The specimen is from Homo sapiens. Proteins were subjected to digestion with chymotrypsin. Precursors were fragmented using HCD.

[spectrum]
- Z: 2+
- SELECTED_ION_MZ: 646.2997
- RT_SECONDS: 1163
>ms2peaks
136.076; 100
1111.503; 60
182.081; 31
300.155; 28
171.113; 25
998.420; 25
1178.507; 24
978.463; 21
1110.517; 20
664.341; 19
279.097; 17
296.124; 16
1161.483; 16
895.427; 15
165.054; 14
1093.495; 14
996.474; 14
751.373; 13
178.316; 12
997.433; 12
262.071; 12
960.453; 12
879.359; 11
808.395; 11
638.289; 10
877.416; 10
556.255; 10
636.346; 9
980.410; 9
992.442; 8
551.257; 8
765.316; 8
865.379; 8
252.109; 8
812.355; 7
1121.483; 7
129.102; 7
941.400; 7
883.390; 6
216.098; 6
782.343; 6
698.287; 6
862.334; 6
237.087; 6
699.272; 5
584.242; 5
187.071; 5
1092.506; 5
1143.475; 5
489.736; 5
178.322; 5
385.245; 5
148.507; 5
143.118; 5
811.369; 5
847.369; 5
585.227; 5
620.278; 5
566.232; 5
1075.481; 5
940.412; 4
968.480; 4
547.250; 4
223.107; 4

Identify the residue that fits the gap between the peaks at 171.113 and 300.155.
Observed difference: 129.042. Matching residue: glutamate (E). Residue mass: 129.043.

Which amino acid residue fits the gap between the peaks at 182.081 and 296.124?
Measured gap 114.043 versus residue mass 114.043: a match to asparagine (N).

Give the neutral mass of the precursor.
M = (m/z − 1.00728) × 2 = 1290.585 Da.

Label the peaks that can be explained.
182.081: y1
296.124: y2
765.316: y7
879.359: y8
992.442: y9
1121.483: y10
1178.507: y11
171.113: b2
300.155: b3
664.341: b6
751.373: b7
808.395: b8
895.427: b9
996.474: b10
1110.517: b11
279.097: y2-NH3
862.334: y8-NH3
1161.483: y11-NH3
877.416: b9-H2O
978.463: b10-H2O
489.736: b10-H2O(2+)
1092.506: b11-H2O
1093.495: b11-NH3
547.250: b11-NH3(2+)
143.118: a2
636.346: a6
968.480: a10
187.071: GE internal
216.098: TN internal
252.109: NH internal
136.076: imm(Y)

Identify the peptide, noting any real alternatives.
IGEINHSGSTNY - 0.99

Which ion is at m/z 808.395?
m/z 808.395: b8, the first 8 residues (IGEINHSG), charge 1+.

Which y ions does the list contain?
y1, y2, y7, y8, y9, y10 and y11.